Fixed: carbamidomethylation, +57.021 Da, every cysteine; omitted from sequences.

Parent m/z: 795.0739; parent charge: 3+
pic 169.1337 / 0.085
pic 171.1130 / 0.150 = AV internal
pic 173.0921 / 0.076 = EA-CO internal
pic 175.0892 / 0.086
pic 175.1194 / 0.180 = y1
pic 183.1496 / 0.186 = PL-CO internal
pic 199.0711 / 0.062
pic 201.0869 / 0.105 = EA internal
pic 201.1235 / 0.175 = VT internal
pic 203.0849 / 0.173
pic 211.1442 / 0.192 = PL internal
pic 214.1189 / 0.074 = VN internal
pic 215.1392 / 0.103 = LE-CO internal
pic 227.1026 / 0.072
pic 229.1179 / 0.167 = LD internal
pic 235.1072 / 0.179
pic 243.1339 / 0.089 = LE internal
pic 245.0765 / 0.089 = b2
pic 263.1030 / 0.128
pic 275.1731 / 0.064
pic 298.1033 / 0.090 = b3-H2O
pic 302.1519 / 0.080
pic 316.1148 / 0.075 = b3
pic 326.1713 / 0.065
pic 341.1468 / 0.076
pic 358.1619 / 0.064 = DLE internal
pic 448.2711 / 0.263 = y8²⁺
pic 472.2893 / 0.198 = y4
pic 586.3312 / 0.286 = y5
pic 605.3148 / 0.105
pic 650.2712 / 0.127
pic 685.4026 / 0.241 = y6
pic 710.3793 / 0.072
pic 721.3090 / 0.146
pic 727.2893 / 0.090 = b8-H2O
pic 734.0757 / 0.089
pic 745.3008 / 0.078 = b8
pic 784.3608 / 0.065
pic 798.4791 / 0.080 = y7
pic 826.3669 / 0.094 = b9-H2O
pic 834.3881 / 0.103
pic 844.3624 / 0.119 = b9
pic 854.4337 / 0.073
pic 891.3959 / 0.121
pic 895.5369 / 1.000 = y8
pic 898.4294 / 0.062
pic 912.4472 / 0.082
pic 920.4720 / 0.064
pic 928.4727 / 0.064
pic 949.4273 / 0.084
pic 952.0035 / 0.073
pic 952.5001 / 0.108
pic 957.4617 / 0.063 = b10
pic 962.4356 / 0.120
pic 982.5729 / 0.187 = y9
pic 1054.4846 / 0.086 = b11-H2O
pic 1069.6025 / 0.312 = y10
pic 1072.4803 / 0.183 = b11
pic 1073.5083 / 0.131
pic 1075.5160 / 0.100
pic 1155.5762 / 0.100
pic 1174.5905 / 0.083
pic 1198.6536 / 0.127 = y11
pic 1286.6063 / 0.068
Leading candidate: EDAAGTEAVLDLESSPLVNPVTR (near certain, 99%)
Chemical formula: C101H167N27O39; Monoisotopic mass: 2382.1914 Da; Explained intensity: 63%; Cleavages seen: 15 of 22; Protein: Uncharacterized protein (MXAN_3761, Q1D5Y0); Protein positions: 16-38; Observed mass: 2382.200 Da; Residues whose order the peaks leave open: E1-D2, A4-A8, P20-T22

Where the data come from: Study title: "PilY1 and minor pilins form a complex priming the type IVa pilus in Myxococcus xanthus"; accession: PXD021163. Organism of origin: Myxococcus xanthus DK 1622. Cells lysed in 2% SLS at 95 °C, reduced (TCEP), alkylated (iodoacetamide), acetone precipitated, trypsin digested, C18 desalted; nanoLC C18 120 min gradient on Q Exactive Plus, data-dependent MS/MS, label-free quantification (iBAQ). Sample conditions: strain: DK1622 derivative. Proteins were subjected to digestion with trypsin.